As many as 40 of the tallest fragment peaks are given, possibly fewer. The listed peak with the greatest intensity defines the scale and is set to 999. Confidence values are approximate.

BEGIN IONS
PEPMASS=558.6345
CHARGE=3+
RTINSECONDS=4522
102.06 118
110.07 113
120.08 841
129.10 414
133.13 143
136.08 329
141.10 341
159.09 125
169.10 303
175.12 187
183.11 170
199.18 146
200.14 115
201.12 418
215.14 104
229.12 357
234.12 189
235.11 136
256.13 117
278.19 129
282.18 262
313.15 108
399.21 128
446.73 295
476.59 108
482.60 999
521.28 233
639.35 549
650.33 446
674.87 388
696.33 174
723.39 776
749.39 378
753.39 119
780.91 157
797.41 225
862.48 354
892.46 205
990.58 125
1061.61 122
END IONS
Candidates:
1. IDPASEAKLVEQAFR - almost certain
Modified residues: none
Molecular formula: C74H120N20O24
Precursor error: +1.9 ppm
Intensity explained: 66%
Bonds covered: 11 of 14
Protein match: Forkhead box protein K1 (FOXK1, P85037)
Protein's organism: Homo sapiens
Peak assignments: 175.12 y_1, 521.28 y_4, 650.33 y_5, 749.39 y_6, 862.48 y_7, 990.58 y_8, 1061.61 y_9, 639.35 y_11++, 674.87 y_12++, 723.39 y_13++, 482.60 y_13+++, 780.91 y_14++, 229.12 b_2, 201.12 a_2, 141.10 internal PA-CO, 169.10 internal PA, 200.14 internal AK, 102.06 immonium E, 120.08 immonium F

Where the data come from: The sample was obtained from Homo sapiens. The sample: extract: whole proteome; method: triplex SILAC (light/medium/heavy), basic reversed-phase fractionation, Q Exactive; silac mix: light DMSO, medium lenalidomide 1 uM, heavy lenalidomide 10 uM; fraction: 05. The proteins underwent trypsin digestion. The method of fragmentation was HCD.